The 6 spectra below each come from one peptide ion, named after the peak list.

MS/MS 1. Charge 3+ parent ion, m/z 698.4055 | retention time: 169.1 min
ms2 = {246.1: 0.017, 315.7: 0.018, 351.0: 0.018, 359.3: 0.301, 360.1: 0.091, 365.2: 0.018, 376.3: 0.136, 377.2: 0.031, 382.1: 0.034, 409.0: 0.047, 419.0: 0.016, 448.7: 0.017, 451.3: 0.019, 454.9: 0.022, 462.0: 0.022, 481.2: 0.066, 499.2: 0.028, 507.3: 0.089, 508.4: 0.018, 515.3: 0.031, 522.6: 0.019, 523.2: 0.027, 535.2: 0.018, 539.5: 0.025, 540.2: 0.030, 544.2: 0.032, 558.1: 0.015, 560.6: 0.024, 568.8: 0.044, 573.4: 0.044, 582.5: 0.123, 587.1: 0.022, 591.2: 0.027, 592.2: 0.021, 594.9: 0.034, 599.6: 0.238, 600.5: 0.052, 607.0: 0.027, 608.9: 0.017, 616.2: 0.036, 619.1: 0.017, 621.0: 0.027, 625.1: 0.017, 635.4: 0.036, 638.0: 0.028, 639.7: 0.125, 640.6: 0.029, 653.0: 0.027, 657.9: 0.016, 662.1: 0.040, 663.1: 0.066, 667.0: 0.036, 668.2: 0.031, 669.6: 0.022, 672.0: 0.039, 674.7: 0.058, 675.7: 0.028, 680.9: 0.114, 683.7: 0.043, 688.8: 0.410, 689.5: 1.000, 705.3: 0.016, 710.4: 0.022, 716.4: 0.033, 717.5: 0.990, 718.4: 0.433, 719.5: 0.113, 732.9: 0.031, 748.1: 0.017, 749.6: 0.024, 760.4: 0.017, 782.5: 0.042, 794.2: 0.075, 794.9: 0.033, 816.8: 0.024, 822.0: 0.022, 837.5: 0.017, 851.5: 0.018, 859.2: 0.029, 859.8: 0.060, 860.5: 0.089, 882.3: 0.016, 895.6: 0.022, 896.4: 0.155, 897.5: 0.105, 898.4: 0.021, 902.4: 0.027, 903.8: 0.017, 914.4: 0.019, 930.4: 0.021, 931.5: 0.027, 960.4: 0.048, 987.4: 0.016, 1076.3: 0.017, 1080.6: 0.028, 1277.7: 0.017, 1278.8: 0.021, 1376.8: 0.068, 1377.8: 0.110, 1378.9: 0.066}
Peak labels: 376.3 = y1, 507.3 = y2, 717.5 = y4, 359.3 = y4++, 930.4 = y6, 599.6 = y9++, 710.4 = b4, 896.4 = b5, 582.5 = b8++, 1277.7 = b9, 639.7 = b9++, 1376.8 = b10, 688.8 = b10++, 377.2 = y1 isotope, 508.4 = y2 isotope, 718.4 = y4 isotope, 897.5 = b5 isotope
Peptide call: (tmt)-YGFLWPGLNVPLMK(tmt)
Estimated confidence: 0.99
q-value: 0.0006

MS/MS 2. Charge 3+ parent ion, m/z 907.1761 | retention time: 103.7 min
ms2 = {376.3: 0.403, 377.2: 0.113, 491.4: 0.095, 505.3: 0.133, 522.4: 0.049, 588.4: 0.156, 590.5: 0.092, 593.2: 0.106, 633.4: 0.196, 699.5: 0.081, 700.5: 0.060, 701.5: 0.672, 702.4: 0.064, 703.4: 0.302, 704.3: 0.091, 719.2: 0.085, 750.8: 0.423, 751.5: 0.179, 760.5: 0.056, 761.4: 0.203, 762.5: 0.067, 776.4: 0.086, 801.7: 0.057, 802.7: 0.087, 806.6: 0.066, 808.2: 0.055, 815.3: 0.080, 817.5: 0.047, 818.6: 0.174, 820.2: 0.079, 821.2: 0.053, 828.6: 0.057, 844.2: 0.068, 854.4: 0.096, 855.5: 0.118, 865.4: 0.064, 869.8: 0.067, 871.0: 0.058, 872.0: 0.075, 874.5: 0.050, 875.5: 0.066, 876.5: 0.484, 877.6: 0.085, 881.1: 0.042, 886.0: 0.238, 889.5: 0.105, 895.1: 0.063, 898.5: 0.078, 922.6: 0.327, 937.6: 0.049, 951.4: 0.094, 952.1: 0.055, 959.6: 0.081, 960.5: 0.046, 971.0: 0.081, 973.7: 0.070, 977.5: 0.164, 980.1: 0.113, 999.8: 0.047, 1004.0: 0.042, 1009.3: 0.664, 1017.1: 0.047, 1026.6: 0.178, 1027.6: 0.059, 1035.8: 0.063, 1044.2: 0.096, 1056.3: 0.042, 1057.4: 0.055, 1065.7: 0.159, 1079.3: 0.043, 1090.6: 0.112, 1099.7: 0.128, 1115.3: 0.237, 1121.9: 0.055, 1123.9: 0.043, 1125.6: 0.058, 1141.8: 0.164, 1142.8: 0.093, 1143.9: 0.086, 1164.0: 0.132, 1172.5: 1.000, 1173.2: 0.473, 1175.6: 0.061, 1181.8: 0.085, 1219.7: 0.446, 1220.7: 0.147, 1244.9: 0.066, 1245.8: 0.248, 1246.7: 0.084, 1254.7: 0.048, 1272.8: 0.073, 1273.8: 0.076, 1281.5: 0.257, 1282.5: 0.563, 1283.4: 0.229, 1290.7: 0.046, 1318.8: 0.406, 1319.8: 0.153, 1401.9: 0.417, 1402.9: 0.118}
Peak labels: 376.3 = y1, 491.4 = y2, 590.5 = y3, 703.4 = y4, 818.6 = y5, 588.4 = y6++, 1401.9 = y8, 701.5 = y8++, 750.8 = y9++, 872.0 = y11++, 922.6 = y12++, 980.1 = y13++, 1044.2 = y14++, 505.3 = b3, 633.4 = b4, 761.4 = b5, 876.5 = b6, 977.5 = b7, 1090.6 = b8, 1219.7 = b9, 1318.8 = b10, 951.4 = b13++, 1009.3 = b14++, 1065.7 = b15++, 1115.3 = b16++, 699.5 = b11-H2O++, 1172.5 = y17++ or b17++, 704.3 = y4 isotope, 762.5 = b5 isotope, 877.6 = b6 isotope, 1220.7 = b9 isotope, 1319.8 = b10 isotope, 1402.9 = y8 isotope
Peptide call: (tmt)-FGAQQDTIEVPEK(tmt)DLVDK(tmt)
Estimated confidence: 0.99
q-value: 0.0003

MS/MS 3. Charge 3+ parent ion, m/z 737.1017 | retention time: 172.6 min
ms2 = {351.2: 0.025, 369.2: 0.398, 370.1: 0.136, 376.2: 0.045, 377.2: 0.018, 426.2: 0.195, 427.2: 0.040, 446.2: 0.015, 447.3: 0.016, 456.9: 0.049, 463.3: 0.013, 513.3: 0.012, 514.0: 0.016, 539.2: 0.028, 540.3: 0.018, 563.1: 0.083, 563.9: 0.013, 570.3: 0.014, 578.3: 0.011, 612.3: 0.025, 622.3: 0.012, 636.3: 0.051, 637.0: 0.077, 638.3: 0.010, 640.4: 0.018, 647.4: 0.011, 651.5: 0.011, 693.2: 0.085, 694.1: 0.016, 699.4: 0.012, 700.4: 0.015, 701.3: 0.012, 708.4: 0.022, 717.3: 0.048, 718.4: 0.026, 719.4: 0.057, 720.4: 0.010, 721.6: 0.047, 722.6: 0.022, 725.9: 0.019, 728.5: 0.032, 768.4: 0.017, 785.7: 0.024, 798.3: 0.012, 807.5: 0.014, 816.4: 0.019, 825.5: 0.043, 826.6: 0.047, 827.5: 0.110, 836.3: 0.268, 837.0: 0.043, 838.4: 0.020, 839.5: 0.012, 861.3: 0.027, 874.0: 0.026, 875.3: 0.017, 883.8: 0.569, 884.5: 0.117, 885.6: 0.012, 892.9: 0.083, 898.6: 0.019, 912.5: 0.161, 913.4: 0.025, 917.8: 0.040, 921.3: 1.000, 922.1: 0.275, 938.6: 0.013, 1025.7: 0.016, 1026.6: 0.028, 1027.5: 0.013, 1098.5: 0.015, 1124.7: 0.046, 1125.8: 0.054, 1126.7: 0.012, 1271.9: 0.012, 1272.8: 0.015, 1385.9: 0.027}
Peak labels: 369.2 = y3, 426.2 = y4, 539.2 = y5, 825.5 = y8, 728.5 = b5, 912.5 = b7, 1124.7 = b9, 563.1 = b9++, 636.3 = b10++, 693.2 = b11++, 721.6 = b12++, 836.3 = b14++, 892.9 = b15++, 921.3 = b16++, 351.2 = y3-H2O, 883.8 = b15-H2O++, 884.5 = a7, 370.1 = y3 isotope, 427.2 = y4 isotope, 913.4 = b7 isotope
Peptide call: (tmt)-AQGLELALVFLGQTLGPPR
Estimated confidence: 0.99
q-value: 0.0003

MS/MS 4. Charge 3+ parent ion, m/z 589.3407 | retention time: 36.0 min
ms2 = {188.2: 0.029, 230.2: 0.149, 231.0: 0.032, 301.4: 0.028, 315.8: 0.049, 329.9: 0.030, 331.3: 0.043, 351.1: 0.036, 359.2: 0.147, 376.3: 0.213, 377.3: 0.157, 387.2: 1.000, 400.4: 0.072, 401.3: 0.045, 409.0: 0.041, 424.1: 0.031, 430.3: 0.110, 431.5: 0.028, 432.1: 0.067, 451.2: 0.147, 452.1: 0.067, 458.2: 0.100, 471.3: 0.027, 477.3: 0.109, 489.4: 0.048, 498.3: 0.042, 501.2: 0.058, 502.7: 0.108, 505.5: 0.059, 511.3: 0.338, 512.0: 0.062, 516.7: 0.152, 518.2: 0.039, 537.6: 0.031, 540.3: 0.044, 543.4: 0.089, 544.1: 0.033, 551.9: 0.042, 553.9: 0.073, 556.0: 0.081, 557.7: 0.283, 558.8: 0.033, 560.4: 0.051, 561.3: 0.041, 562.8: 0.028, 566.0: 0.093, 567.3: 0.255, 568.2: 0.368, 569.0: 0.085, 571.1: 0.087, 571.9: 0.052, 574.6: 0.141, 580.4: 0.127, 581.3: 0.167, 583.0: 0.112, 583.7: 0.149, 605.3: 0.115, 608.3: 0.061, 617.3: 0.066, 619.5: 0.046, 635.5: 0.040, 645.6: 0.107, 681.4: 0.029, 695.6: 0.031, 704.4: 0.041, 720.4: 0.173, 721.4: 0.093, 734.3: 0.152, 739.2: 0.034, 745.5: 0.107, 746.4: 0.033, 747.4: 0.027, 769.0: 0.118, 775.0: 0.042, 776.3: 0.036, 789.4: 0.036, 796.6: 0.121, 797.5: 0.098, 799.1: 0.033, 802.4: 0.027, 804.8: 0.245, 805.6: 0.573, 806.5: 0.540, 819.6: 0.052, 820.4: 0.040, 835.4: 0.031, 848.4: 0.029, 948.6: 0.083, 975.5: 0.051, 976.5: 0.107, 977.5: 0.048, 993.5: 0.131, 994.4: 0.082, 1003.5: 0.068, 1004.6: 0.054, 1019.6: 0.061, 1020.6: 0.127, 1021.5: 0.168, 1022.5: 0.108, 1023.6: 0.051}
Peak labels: 376.3 = y1, 477.3 = y2, 605.3 = y3, 734.3 = y4, 993.5 = y6, 387.2 = b3++, 451.2 = b4++, 516.7 = b5++, 581.3 = b6++, 645.6 = b7++, 745.5 = a3, 583.7 = p-H2O+++, 994.4 = y6 isotope
Peptide call: (tmt)-AK(tmt)DQMEQTK(tmt)
Estimated confidence: 0.99
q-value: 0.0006

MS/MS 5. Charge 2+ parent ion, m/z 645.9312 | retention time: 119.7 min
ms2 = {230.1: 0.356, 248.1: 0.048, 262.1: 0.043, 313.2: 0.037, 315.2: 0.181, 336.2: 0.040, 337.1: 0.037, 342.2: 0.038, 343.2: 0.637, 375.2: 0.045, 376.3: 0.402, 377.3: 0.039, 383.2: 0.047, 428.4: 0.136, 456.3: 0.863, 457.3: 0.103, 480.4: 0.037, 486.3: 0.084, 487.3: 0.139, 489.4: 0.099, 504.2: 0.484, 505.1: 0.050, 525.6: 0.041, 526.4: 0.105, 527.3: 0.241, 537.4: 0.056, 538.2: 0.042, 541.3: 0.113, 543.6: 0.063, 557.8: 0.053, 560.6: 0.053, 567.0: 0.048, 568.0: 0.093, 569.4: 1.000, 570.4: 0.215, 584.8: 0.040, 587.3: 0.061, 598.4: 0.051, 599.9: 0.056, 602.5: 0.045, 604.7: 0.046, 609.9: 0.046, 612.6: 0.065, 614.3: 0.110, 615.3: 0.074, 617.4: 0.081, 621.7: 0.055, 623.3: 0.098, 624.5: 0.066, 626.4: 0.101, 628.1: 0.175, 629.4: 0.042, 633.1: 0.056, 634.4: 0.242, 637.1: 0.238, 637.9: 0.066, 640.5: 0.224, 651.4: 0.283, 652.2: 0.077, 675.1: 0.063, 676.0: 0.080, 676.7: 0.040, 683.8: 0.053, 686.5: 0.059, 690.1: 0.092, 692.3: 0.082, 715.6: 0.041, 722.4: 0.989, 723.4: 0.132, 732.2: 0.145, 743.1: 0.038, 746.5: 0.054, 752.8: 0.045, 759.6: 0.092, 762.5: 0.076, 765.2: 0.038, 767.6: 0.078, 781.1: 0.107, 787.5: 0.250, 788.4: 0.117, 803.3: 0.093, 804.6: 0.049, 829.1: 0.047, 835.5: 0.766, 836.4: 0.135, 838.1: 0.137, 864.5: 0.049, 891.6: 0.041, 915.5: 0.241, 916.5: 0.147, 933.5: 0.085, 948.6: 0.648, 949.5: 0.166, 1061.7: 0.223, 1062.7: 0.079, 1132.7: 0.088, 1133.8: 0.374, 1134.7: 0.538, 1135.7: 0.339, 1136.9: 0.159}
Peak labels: 376.3 = y1, 504.2 = y2, 651.4 = y3, 722.4 = y4, 835.5 = y5, 948.6 = y6, 343.2 = b1, 456.3 = b2, 569.4 = b3, 640.5 = b4, 787.5 = b5, 915.5 = b6, 486.3 = y2-H2O, 487.3 = y2-NH3, 634.4 = y3-NH3, 315.2 = a1, 428.4 = a2, 541.3 = a3, 637.1 = p-H2O++, 377.3 = y1 isotope, 457.3 = b2 isotope, 505.1 = y2 isotope, 570.4 = b3 isotope, 652.2 = y3 isotope, 723.4 = y4 isotope, 788.4 = b5 isotope, 836.4 = y5 isotope, 916.5 = b6 isotope, 949.5 = y6 isotope
Peptide call: (tmt)-LLLAFQK(tmt)
Estimated confidence: 0.99
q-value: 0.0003

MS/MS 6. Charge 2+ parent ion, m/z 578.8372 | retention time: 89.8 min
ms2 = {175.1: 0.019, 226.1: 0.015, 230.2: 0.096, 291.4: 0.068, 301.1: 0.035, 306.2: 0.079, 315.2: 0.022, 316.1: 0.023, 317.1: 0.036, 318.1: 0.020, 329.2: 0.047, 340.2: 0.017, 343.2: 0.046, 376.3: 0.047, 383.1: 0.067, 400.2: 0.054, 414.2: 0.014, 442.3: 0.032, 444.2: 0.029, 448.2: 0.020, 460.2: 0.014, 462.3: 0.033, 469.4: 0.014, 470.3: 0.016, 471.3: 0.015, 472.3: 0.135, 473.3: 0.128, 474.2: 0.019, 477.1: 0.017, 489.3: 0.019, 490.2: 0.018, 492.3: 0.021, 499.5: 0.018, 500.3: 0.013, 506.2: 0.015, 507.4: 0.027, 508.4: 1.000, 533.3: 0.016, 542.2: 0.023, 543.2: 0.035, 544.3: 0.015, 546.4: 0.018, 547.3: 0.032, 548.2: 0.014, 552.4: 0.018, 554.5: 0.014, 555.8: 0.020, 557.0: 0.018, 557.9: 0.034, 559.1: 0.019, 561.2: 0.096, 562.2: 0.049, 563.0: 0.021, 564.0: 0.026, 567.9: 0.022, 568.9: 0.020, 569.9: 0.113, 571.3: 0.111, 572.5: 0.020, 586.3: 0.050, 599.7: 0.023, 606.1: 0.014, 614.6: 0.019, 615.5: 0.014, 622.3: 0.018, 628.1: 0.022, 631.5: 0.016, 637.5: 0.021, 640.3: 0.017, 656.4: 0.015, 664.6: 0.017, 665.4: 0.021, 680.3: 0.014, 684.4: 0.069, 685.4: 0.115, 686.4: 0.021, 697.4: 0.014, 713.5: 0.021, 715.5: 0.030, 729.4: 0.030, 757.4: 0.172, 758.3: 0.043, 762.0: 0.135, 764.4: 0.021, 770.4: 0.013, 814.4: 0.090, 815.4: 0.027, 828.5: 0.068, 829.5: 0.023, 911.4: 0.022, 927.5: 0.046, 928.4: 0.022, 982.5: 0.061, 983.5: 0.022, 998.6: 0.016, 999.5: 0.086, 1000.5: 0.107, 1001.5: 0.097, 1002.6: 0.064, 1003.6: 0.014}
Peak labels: 400.2 = y4, 586.3 = y5, 685.4 = y6, 814.4 = y7, 343.2 = b1, 472.3 = b2, 571.3 = b3, 757.4 = b4, 911.4 = b6, 982.5 = b7, 383.1 = y4-NH3, 315.2 = a1, 444.2 = a2, 569.9 = p-H2O++, 572.5 = b3 isotope, 686.4 = y6 isotope, 758.3 = b4 isotope, 815.4 = y7 isotope, 983.5 = b7 isotope
Peptide call: (tmt)-LEVWPGAR
Estimated confidence: 0.98
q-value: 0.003

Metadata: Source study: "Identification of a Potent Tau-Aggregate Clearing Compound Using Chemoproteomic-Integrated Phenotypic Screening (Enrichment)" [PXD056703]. The specimen is from Homo sapiens. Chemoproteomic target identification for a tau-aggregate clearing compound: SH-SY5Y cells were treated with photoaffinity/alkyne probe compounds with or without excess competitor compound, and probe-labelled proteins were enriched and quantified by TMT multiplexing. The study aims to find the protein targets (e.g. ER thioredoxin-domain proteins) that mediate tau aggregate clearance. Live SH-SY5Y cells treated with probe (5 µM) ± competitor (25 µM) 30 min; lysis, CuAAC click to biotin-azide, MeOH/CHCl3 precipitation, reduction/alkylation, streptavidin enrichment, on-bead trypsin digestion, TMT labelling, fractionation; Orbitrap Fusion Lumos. Sample conditions: strain: SH-SY5Y; material: cell lysate; extract: streptavidin enrichment of probe-labelled proteins. enzyme=trypsin. Peptides were fragmented with CID and the spectra were recorded on Orbitrap Fusion Lumos. Expect fragment mass errors of up to 0.5 m/z.